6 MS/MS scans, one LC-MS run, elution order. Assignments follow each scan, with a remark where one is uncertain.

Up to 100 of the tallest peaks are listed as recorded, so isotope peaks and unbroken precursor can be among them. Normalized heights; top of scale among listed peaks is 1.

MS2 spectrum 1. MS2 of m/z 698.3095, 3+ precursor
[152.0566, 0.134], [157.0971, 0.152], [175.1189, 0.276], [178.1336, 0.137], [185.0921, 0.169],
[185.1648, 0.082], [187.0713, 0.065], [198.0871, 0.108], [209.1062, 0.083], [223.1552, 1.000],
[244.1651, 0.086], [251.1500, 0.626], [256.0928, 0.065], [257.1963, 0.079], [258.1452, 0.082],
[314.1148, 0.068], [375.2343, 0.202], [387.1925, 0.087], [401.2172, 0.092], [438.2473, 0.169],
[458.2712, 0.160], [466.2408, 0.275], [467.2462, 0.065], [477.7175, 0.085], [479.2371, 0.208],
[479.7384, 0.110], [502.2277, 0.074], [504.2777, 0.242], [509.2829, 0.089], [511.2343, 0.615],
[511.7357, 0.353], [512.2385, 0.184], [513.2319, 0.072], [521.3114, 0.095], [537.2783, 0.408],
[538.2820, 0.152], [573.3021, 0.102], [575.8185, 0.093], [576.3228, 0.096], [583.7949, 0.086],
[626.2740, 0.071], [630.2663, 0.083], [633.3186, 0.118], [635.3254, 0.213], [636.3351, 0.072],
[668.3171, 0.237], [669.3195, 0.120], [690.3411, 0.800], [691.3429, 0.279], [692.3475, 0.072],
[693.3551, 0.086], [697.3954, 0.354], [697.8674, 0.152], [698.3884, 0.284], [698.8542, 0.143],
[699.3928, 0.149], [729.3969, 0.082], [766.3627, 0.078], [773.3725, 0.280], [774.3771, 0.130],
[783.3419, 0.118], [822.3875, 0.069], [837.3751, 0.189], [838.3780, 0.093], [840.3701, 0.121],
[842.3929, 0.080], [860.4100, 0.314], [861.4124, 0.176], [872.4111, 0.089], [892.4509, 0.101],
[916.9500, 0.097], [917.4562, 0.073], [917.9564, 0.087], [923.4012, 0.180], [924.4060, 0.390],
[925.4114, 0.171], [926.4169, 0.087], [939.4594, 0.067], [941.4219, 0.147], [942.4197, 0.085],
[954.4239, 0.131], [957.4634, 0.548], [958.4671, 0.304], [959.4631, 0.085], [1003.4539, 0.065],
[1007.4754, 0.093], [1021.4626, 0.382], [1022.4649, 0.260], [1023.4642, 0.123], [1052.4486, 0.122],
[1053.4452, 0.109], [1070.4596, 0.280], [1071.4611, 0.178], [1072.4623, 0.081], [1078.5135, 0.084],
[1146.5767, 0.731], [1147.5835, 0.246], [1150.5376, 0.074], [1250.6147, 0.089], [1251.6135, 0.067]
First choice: GSALHAMN[Deamidated]GTEPSM[Oxidation]GEESIR isolated at M+2 [0.90]
Explained intensity: 55%
Taxon: Ruegeria pomeroyi
Peak annotations: 175.1189 [y1]; 198.0871 [b3-H2O]; 375.2343 [y3]; 438.2473 [a5]; 466.2408 [b5]; 467.2462 [b5+i]; 479.2371 [y9-CH4SO²⁺]; 479.7384 [y9-CH4SO²⁺+i]; 502.2277 [y9-H2O²⁺]; 504.2777 [y4]; 509.2829 [a6]; 511.2343 [y9²⁺]; 511.7357 [y9²⁺+i]; 512.2385 [y9²⁺+2i]; 537.2783 [b6]; 538.2820 [b6+i]; 626.2740 [y11²⁺]; 633.3186 [y5]; 668.3171 [b7]; 669.3195 [b7+i]; 690.3411 [y6]; 691.3429 [y6+i]; 692.3475 [y6+2i]; 783.3419 [b8]; 837.3751 [y7]; 838.3780 [y7+i]; 840.3701 [b9]; 860.4100 [y8-CH4SO]; 861.4124 [y8-CH4SO+i]; 923.4012 [b10-H2O]; 924.4060 [y8]; 925.4114 [y8+i]; 926.4169 [y8+2i]; 941.4219 [b10]; 942.4197 [b10+i]; 957.4634 [y9-CH4SO]; 958.4671 [y9-CH4SO+i]; 959.4631 [y9-CH4SO+2i]; 1003.4539 [y9-H2O]; 1021.4626 [y9]; 1022.4649 [y9+i]; 1023.4642 [y9+2i]; 1052.4486 [b11-H2O]; 1053.4452 [b11-H2O+i]; 1070.4596 [b11]; 1071.4611 [b11+i]; 1072.4623 [b11+2i]

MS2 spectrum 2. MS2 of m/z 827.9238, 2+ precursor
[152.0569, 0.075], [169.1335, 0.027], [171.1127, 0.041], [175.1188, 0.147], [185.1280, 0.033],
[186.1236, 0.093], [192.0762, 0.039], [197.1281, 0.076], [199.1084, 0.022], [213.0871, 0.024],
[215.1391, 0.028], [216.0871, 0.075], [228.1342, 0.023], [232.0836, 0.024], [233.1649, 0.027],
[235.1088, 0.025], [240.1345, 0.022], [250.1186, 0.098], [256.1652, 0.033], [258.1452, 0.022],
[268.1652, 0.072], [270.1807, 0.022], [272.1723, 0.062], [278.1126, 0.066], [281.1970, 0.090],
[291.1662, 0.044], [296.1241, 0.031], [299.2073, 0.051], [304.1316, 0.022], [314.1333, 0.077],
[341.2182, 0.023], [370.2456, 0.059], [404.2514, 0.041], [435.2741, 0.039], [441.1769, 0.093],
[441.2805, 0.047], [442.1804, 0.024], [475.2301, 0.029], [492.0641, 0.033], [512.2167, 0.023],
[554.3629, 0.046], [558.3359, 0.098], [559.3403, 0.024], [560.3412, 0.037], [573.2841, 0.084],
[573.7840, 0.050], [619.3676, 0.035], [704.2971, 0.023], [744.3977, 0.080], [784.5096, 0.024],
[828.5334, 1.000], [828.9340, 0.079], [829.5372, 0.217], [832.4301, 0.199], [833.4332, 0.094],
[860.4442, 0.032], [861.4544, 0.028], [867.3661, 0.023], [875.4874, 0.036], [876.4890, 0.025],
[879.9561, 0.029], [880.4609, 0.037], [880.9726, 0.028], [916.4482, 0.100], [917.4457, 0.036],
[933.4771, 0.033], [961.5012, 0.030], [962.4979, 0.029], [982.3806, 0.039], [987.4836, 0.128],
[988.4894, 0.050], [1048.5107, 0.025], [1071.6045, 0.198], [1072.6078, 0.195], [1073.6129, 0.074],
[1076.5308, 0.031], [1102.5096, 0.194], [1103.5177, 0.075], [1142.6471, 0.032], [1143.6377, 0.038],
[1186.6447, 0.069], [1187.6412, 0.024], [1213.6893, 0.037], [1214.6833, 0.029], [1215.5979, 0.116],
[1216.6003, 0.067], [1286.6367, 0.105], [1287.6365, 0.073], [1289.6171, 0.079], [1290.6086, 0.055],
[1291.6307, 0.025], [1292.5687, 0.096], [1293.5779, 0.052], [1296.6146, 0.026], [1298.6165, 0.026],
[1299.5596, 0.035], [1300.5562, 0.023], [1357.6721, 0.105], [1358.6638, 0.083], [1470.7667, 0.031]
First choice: NYYAAPVGGAAPHIPR isolated at M+1 [0.90]
Explained intensity: 18%
Taxon: Ruegeria pomeroyi
Peak annotations: 175.1188 [y1]; 250.1186 [a2]; 272.1723 [y2]; 278.1126 [b2]; 441.1769 [b3]; 442.1804 [b3+i]; 512.2167 [b4]; 619.3676 [y5]; 875.4874 [y9]; 876.4890 [y9+i]; 1071.6045 [y11]; 1072.6078 [y11+i]; 1073.6129 [y11+2i]; 1142.6471 [y12]; 1213.6893 [y13]; 1214.6833 [y13+i]

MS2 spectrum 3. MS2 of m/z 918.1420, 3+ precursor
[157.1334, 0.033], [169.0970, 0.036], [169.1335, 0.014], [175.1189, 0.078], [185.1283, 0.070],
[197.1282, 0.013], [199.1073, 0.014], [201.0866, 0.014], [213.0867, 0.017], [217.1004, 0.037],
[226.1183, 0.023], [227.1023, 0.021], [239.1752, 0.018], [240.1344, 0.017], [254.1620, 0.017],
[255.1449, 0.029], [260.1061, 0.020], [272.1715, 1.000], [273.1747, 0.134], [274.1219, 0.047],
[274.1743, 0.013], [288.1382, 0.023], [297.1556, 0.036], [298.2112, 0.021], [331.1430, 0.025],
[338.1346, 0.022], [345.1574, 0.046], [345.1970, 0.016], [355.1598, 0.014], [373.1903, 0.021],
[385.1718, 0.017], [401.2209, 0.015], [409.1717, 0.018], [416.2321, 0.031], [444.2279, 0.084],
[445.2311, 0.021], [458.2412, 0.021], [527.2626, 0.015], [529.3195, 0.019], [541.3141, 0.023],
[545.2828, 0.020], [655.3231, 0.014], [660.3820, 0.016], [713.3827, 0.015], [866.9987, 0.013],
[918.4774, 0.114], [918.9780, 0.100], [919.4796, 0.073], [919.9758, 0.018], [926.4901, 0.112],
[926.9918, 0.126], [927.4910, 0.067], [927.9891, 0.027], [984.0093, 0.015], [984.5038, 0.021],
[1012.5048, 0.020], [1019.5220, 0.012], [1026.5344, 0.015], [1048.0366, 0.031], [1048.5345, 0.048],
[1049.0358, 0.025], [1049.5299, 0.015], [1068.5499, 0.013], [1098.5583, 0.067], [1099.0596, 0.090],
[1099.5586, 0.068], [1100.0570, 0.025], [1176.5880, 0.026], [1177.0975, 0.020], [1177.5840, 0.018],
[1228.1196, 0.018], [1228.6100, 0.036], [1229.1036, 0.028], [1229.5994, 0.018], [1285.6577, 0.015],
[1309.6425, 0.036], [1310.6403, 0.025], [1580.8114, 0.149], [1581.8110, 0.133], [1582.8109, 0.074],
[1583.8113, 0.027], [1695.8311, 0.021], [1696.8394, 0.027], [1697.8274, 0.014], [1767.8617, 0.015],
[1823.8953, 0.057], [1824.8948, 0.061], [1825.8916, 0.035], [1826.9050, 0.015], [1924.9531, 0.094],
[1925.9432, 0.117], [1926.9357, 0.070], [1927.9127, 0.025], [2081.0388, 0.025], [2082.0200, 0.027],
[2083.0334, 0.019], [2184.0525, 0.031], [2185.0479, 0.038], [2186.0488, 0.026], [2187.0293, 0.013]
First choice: LAICGVTGADPAQVMTRPAVAETIDPR [0.90]
Precursor error: -0.2 ppm
Explained intensity: 55%
Taxon: Ruegeria pomeroyi
Peak annotations: 157.1334 [a2]; 169.0970 [PA internal]; 175.1189 [y1]; 185.1283 [b2]; 201.0866 [AE internal]; 213.0867 [DP internal]; 217.1004 [IC internal]; 254.1620 [y2-H2O]; 255.1449 [y2-NH3]; 260.1061 [CGV internal]; 272.1715 [y2]; 273.1747 [y2+i]; 274.1219 [ICG internal]; 288.1382 [AIC internal]; 297.1556 [PAQ internal]; 298.2112 [b3]; 345.1574 [AICG internal]; 355.1598 [ADPA internal]; 373.1903 [ICGV internal]; 401.2209 [b4]; 458.2412 [b5]; 527.2626 [PAQVM internal]; 926.4901 [y17²⁺]; 926.9918 [y17²⁺+i]; 927.4910 [y17²⁺+2i]; 927.9891 [y17²⁺+3i]; 984.0093 [y18²⁺]; 984.5038 [y18²⁺+i]; 1019.5220 [y19²⁺]; 1048.0366 [y20²⁺]; 1048.5345 [y20²⁺+i]; 1049.0358 [y20²⁺+2i]; 1049.5299 [y20²⁺+3i]; 1098.5583 [y21²⁺]; 1099.0596 [y21²⁺+i]; 1099.5586 [y21²⁺+2i]; 1100.0570 [y21²⁺+3i]; 1176.5880 [y23²⁺]; 1177.0975 [y23²⁺+i]; 1228.1196 [y24²⁺]

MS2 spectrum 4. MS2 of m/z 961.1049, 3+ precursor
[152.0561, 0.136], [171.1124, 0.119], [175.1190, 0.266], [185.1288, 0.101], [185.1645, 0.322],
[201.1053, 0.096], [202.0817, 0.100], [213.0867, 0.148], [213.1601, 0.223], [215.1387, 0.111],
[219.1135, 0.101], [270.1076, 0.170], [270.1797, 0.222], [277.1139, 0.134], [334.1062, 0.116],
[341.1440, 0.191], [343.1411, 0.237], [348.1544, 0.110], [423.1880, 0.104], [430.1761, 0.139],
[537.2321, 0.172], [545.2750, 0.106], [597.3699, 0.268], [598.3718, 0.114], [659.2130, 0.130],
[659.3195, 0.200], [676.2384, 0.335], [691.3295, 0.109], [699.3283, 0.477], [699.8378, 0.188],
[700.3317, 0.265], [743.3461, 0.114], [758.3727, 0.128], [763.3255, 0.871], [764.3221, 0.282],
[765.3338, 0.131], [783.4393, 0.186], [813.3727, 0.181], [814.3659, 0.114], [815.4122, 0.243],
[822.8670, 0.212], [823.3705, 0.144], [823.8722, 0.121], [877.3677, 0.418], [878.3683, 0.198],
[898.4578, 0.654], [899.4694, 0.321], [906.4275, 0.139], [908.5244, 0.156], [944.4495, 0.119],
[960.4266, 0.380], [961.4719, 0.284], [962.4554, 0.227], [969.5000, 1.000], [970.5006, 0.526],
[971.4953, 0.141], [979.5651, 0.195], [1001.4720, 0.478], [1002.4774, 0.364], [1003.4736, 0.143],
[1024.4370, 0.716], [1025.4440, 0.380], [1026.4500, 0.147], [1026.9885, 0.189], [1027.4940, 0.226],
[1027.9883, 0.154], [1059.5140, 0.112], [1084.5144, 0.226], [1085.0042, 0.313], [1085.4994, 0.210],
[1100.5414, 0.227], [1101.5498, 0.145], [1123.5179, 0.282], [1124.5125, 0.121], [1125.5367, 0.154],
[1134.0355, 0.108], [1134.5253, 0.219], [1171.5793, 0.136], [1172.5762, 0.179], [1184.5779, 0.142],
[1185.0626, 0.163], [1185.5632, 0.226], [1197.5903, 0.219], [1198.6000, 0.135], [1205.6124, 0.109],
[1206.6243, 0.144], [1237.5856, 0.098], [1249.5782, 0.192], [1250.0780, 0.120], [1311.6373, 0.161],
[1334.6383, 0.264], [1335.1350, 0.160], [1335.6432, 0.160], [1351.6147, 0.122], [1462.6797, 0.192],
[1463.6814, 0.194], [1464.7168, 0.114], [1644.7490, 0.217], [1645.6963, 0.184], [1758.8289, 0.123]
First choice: VREVLGEDAPMNSMDLVFNPENM[Oxidation]EK isolated at M+1 [0.75] / VREVLGEDAPMN[Deamidated]SMDLVFNPENM[Oxidation]EK [0.10]
The extra dalton could be deamidation or an isotope peak.
Taxon: Ruegeria pomeroyi
Peak annotations (top candidate): 270.1797 [VLG internal]; 334.1062 [SMD internal]; 341.1440 [NPE internal]; 343.1411 [PMN internal]; 423.1880 [y3]; 430.1761 [y7-H2O²⁺]; 537.2321 [y4]; 597.3699 [b5]; 598.3718 [b5+i]; 676.2384 [PMNSMD internal]; 691.3295 [b13-NH3²⁺]; 699.3283 [y6-CH4SO]; 700.3317 [y6-CH4SO+i]; 763.3255 [y6]; 764.3221 [y6+i]; 783.4393 [b7]; 813.3727 [y7-CH4SO]; 814.3659 [b15-NH3²⁺]; 822.8670 [b15²⁺]; 823.3705 [b15²⁺+i]; 823.8722 [b15²⁺+2i]; 877.3677 [y7]; 878.3683 [y7+i]; 898.4578 [b8]; 899.4694 [b8+i]; 969.5000 [b9]; 970.5006 [b9+i]; 971.4953 [b9+2i]; 1024.4370 [y8]; 1025.4440 [y8+i]; 1026.4500 [y8+2i]; 1059.5140 [b19²⁺]; 1123.5179 [y9]; 1124.5125 [y9+i]; 1197.5903 [b11]; 1198.6000 [b11+i]; 1311.6373 [b12]; 1351.6147 [y11]; 1644.7490 [b15]

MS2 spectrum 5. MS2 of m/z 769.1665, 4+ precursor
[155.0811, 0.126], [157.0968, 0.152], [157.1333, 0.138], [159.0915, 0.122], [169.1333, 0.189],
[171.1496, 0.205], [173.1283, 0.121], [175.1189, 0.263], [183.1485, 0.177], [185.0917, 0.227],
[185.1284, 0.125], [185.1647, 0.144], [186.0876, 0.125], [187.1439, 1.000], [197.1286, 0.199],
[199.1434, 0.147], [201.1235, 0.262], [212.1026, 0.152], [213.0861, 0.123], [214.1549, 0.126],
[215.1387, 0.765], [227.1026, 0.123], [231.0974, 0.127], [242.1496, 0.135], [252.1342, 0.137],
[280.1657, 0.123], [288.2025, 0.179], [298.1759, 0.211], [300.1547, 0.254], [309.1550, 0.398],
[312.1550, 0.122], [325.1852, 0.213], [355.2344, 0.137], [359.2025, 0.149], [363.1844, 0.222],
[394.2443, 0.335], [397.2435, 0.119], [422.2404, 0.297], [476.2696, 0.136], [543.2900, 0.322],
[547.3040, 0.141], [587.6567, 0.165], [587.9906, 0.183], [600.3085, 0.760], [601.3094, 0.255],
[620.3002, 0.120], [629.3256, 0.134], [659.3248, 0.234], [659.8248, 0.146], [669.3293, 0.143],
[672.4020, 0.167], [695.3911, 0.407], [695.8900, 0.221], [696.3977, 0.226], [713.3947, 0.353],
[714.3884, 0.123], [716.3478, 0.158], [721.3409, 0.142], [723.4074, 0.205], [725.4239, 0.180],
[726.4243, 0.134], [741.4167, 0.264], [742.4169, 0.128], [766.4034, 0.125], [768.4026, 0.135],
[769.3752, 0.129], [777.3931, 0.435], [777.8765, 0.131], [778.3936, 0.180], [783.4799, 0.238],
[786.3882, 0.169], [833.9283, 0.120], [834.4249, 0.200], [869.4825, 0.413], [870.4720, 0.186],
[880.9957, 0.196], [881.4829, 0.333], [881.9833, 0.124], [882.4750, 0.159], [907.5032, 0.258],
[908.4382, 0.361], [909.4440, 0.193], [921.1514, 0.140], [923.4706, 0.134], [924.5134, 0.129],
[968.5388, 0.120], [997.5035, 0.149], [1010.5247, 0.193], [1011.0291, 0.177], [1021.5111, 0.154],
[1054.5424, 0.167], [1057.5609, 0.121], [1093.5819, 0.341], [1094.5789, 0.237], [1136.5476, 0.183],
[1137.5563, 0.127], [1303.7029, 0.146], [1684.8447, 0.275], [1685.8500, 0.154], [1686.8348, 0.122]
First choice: TIVPSIVTELPKDGFGN[Deamidated]PIWTNKFEIR isolated at M+1 [0.40] / TIVPSIVTELPKDGFGNPIWTNKFEIR isolated at M+2 [0.35]
The extra dalton could be deamidation or an isotope peak.
Peak annotations (top candidate): 159.0915 [W immonium]; 175.1189 [y1]; 187.1439 [a2]; 197.1286 [b2-H2O]; 215.1387 [b2]; 288.2025 [y2]; 547.3040 [y8²⁺]; 907.5032 [y7]; 1010.5247 [y17²⁺]; 1011.0291 [y17²⁺+i]; 1093.5819 [y8]; 1094.5789 [y8+i]; 1303.7029 [y10]

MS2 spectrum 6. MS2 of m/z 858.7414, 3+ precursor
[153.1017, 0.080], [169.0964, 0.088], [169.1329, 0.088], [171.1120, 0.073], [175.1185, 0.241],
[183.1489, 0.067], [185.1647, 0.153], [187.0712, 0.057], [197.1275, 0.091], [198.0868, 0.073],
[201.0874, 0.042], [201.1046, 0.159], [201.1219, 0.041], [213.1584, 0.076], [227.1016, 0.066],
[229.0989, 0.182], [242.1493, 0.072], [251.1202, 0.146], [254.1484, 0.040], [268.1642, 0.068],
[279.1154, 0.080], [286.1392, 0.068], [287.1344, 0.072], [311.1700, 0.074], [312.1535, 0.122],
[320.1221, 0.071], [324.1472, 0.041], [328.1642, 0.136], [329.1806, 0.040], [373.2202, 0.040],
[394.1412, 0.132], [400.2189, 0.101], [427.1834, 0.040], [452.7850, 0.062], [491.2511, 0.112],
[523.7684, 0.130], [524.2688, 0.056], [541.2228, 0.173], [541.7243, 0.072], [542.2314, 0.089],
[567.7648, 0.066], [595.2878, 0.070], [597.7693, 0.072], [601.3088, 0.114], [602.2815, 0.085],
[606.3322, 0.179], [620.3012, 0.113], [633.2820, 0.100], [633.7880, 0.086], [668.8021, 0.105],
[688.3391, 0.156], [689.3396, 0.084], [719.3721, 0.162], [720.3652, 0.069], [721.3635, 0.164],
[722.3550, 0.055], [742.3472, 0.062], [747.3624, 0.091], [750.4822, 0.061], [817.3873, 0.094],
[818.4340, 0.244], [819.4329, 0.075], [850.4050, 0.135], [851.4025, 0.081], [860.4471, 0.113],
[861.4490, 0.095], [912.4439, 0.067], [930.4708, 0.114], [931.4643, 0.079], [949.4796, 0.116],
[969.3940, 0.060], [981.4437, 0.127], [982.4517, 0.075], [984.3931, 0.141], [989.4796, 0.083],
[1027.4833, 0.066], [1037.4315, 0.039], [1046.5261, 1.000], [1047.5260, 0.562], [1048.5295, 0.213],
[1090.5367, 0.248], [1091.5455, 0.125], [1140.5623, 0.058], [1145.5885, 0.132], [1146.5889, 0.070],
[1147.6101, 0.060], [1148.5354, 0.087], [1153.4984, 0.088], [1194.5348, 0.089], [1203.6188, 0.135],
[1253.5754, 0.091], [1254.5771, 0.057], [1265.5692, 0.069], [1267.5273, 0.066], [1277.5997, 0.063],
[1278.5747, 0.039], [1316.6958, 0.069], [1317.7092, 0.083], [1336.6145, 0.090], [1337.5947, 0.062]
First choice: MFDPVDTYMNTLVPMVVEQTSR isolated at M+1 [0.98]
Explained intensity: 39%
Taxon: Ruegeria pomeroyi
Peak annotations: 175.1185 [y1]; 251.1202 [a2]; 279.1154 [b2]; 311.1700 [NTL-H2O internal]; 312.1535 [DPV internal]; 329.1806 [NTL internal]; 394.1412 [b3]; 427.1834 [DPVD internal]; 491.2511 [y4]; 523.7684 [y9²⁺]; 524.2688 [y9²⁺+i]; 602.2815 [y5-H2O]; 620.3012 [y5]; 719.3721 [y6]; 818.4340 [y7]; 819.4329 [y7+i]; 949.4796 [y8]; 969.3940 [b8]; 1046.5261 [y9]; 1047.5260 [y9+i]; 1048.5295 [y9+2i]; 1090.5367 [y19²⁺]; 1145.5885 [y10]; 1146.5889 [y10+i]

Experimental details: Species in the dataset: Alteromonas macleodii and Ruegeria pomeroyi DSS-3. Sample details: strain: DSS-3; material: cells; medium: glucose + acetate. Protease for the digest: trypsin. Analysis was carried out on Orbitrap Fusion.